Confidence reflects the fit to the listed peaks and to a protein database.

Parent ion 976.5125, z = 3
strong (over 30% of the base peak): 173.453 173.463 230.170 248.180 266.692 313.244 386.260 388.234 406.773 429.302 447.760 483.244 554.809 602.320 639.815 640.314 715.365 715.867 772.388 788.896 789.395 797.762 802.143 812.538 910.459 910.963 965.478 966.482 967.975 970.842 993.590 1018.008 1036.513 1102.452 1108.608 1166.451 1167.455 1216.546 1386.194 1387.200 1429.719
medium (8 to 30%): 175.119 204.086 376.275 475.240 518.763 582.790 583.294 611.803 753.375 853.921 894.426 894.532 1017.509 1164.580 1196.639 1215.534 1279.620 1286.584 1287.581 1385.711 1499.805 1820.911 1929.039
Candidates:
1. [TMT6plex]-GVC[Trioxidation]K[TMT6plex]VDLYNPEGQQDQDRK[TMT6plex] (90%)
Modifications: a TMT 6/10/11-plex tag on the N-terminus, trioxidation on C3, a TMT 6/10/11-plex tag on K4 and a TMT 6/10/11-plex tag on K19
Error: +3.2 ppm
Bond coverage: 12 of 18
Protein: A-kinase anchor protein 4 (AKAP4, Q5JQC9)
Location: 22-40
Organism: Homo sapiens
Ion assignments: 230.170 (tag ion), 266.692 (y2 2+), 376.275 (y1), 386.260 (b2), 388.234 (y4 2+), 447.760 (b4 2+), 554.809 (b6 2+), 602.320 (y8 2+), 715.365 (y10 2+), 715.867 (y10 2+ M+1), 772.388 (y11 2+), 797.762 (y16 3+), 853.921 (y12 2+), 910.459 (y13 2+), 910.963 (y13 2+ M+1), 967.975 (y14 2+), 970.842 (p-NH3 3+), 993.590 (b5), 1017.509 (y15 2+), 1108.608 (b6), 1429.719 (y10)

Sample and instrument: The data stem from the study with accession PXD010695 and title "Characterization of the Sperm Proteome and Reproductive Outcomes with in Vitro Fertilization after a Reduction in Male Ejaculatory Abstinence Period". The material is from Homo sapiens. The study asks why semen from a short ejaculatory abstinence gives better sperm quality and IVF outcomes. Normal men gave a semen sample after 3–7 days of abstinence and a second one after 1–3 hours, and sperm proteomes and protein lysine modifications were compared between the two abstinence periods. Sample conditions: material: sperm from semen; clinical group: normal. Digestion of the proteins employed trypsin. The mass spectrometer used was Orbitrap Fusion, with HCD as the fragmentation method.